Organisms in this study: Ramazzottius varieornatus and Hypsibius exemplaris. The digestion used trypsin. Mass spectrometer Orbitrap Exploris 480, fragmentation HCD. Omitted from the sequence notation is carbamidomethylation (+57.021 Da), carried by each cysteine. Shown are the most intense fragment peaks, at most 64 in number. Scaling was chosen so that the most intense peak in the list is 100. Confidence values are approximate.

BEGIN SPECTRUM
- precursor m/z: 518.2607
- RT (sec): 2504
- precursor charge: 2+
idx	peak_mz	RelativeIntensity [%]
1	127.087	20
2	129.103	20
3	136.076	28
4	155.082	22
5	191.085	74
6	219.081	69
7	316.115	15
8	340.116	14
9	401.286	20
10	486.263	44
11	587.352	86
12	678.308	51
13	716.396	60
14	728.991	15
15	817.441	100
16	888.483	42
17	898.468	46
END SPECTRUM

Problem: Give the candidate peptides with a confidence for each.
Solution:
* M[Oxidation]ATEGELIR - 0.99

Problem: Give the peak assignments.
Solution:
* 155.082 = b2-CH4SO
* 191.085 = a2
* 219.081 = b2
* 316.115 = internal-EGE
* 401.286 = y3
* 486.263 = precursor-CH4SO²⁺
* 587.352 = y5
* 716.396 = y6
* 817.441 = y7
* 888.483 = y8

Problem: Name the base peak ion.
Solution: Ion: y7. m/z: 817.441. Corresponds to the last 7 residues (TEGELIR), charge 1+.

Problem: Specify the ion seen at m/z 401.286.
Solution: mz=401.286; ion=y3; description=the last 3 residues (LIR), charge 1+

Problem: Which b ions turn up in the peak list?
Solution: b2.